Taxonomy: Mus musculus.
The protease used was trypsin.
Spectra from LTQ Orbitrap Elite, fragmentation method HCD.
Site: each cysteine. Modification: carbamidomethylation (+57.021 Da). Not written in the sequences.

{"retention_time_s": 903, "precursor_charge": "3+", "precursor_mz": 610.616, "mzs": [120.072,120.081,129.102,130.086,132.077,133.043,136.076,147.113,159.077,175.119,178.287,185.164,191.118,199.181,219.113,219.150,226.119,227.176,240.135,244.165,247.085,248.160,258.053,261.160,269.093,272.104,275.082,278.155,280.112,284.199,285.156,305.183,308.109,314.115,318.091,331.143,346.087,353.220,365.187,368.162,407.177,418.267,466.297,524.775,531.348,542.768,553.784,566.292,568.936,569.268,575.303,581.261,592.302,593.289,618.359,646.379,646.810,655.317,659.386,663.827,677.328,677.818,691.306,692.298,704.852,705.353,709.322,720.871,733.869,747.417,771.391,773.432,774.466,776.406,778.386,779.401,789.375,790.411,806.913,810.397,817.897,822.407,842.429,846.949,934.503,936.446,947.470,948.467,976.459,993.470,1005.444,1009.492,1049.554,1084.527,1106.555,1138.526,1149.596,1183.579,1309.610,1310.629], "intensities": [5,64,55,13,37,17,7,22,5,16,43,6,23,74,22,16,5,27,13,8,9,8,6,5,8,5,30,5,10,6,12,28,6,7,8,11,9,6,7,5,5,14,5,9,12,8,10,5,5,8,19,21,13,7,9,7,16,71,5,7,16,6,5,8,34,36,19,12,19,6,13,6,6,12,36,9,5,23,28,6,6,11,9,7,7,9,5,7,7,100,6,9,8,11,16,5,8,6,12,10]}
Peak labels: 147.11: y1+ +K, 248.16: y2+ +T, 305.18: y3+ +G, 418.27: y4+ +I, 531.35: y5+ +I, 646.38: y6+ +D, 774.47: y7+ +K, 934.50: y8+ +C, 524.78: y9++ +N, 1149.60: y10+ +T, 575.30: y10++, 655.32: y11++ +C, 704.85: y12++ +V, 778.39: y13++ +F, 275.08: b2+ +NC, 129.10: y1-H2O+, 130.09: y1-NH3+, 566.29: y10-H2O++, 646.81: y11-NH3++, 258.05: b2-NH3+, 247.09: a2+, 284.20: int IIG, 407.18: int CFV, 120.08: imm. F, 133.04: imm. C(cam), 705.35: y12++ isotope
Sequences that fit:
- NCFVCTNCKDIIGTK (99%)
Modifications: only the fixed ones; Formula: C75H124N22O25S3; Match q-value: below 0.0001; Protein's organism: Mus musculus; Measured neutral mass: 1828.826 Da